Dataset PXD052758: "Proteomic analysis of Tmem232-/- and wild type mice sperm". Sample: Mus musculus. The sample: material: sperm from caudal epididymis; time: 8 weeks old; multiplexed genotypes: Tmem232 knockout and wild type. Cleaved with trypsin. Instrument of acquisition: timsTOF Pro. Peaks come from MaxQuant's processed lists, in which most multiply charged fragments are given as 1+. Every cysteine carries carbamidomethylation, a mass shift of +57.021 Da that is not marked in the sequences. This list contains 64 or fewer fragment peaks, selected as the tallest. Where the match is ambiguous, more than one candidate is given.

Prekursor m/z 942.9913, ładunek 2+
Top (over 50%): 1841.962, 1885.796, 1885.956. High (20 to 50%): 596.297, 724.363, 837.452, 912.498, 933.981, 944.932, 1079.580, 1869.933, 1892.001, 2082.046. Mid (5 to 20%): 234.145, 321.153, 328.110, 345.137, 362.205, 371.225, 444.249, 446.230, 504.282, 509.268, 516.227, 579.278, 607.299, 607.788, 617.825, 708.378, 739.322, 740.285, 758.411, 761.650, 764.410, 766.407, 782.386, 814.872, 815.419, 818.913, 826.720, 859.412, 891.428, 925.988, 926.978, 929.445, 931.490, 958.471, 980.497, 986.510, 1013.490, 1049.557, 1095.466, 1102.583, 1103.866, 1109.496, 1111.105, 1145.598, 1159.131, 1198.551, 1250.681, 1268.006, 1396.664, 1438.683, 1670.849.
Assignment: LTEQYK(+43.01)ELLQSFQSK
Probability correct: 0.90
Elemental formula: C84H133N21O28
Monoisotopic mass: 1883.9629 Da
Mass error: +2.7 ppm
Source protein: Clusterin (Clu, Q06890)
Location: 336-350
Organism: Mus musculus
Residues the ladder does not order: L1-T2, E3-Y5, E7-L8, Q10-F12, S14-K15
Ion assignments: y2 +SK (234.15) | y3 +Q (362.21) | y6 +QSF (724.36) | y7 +L (837.45) | y9 +EL (1079.58) | y10 +K(+43.01) (1250.68) | y13 +EQY (1670.85) | y5-NH3 (579.28) | p-H2O^2+ (933.98)